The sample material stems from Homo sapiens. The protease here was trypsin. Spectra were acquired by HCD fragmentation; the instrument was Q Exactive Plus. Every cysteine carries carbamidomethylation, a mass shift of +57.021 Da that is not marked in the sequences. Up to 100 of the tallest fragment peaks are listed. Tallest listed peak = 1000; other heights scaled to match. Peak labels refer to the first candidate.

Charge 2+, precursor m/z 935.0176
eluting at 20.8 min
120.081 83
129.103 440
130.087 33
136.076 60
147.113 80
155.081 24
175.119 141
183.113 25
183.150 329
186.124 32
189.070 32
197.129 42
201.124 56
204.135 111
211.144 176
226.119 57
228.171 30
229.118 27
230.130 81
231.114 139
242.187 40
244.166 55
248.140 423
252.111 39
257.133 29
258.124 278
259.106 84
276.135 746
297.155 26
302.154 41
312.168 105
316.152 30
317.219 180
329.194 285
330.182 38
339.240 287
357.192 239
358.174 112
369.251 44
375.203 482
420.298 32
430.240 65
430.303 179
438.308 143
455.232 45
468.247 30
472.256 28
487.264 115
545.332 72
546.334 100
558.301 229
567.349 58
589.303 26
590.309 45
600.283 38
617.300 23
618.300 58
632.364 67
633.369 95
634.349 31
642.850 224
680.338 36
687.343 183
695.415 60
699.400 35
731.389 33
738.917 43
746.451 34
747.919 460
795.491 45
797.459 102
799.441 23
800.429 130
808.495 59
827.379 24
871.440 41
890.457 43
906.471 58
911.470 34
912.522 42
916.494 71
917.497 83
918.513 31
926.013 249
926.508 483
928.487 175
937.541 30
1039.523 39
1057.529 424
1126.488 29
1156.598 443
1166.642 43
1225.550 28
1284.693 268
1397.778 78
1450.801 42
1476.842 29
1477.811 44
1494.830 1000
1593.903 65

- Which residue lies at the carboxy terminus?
  R (arginine).

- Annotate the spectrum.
  175.119  y1
329.194  y3
430.240  y4
487.264  y5
558.301  y6
687.343  y7
800.429  y8
928.487  y9
1057.529  y10
1156.598  y11
1284.693  y12
642.850  y12^2
1397.778  y13
1494.830  y14
747.919  y14^2
1593.903  y15
797.459  y15^2
276.135  b2
375.203  b3
472.256  b4
312.168  y3-17
1039.523  y10-18
1477.811  y14-17
738.917  y14-18^2
258.124  b2-18
259.106  b2-17
357.192  b3-18
358.174  b3-17
455.232  b4-17
248.140  a2
926.013  precursor-18^2
926.508  precursor-17^2
155.081  internal PG
183.150  internal PI-28
197.129  internal VP
201.124  internal VE-28
211.144  internal PI
228.171  internal KV
229.118  internal VE
242.187  internal IK
339.240  internal PIK
438.308  internal VPIK
567.349  internal PIKVE
120.081  immonium F

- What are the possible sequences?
  QFVPIKVEQIEAGTPGR
Reliability: very strong, 99%
Close rivals: none
Apparently also in the isolation window: SKPGAAMVEMADGYAVDR (2+), giving y6 680.338, b9 871.440, y10 1126.488, y11 1225.550